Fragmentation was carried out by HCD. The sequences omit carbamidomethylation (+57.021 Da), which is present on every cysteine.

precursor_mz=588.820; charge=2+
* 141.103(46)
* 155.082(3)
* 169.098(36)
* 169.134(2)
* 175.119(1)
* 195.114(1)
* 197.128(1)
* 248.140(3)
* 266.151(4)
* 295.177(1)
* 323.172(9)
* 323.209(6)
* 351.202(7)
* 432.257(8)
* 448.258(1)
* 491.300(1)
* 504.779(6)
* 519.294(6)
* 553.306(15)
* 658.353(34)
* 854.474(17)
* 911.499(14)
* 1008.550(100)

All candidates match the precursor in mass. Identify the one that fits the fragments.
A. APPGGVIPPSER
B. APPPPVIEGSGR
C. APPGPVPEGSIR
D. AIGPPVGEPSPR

(C)

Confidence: high, 90%
Peaks accounted for: [(1008.550, "y10"), (141.103, "a2"), (169.098, "b2"), (658.353, "y6"), (854.474, "y8"), (553.306, "y11^2+"), (911.499, "y9"), (323.172, "b4"), (432.257, "y4"), (351.202, "internal-PGPV"), (504.779, "y10^2+"), (519.294, "b6"), (266.151, "b3"), (155.082, "internal-PG"), (248.140, "b3-H2O"), (169.134, "internal-PV-CO"), (175.119, "y1"), (195.114, "internal-PP"), (448.258, "internal-PPGPV"), (197.128, "internal-PV"), (295.177, "a4"), (491.300, "a6")]